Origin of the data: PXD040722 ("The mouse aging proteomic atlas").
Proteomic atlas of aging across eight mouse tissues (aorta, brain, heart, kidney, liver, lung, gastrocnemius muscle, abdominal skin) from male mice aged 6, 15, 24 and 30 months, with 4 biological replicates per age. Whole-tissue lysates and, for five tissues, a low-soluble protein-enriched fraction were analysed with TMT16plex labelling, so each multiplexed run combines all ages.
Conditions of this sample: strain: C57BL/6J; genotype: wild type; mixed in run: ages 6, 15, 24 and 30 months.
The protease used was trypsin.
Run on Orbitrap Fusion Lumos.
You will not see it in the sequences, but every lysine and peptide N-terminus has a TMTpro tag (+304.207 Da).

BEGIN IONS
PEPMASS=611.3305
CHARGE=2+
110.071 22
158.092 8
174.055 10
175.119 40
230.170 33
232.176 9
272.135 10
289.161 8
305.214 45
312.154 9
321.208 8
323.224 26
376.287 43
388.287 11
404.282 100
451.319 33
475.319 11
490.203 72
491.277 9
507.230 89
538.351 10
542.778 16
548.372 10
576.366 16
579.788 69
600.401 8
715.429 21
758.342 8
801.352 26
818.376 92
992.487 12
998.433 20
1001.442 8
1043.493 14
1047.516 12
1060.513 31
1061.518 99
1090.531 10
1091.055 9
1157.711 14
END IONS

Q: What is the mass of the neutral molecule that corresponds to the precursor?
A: M = (m/z − 1.00728) × 2 = 1220.646 Da.

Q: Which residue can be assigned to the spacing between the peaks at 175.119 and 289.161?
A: The peaks are 114.042 apart, matching asparagine (N) with residue mass 114.043.

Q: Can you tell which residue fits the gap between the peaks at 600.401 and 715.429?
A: Gap: 115.028 | Match: aspartate (D) | Residue mass: 115.027

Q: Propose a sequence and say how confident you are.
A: VPVDW[Dioxidation]NR
Assignment confidence: high, 90%
Other candidates: none

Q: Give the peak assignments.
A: 158.092: y1-NH3, 175.119: y1, 272.135: y2-NH3, 289.161: y2, 305.214: tag ion, 312.154: int PVD, 376.287: a1, 404.282: b1, 490.203: y3-NH3, 507.230: y3, 600.401: b3, 715.429: b4, 801.352: y6-NH3, 818.376: y6

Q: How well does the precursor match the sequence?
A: The m/z calculates to 611.3310, so the error is -0.8 ppm.

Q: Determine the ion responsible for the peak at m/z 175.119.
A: m/z 175.119 represents y1, namely the last residue (R), charge 1+.

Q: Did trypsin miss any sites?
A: No.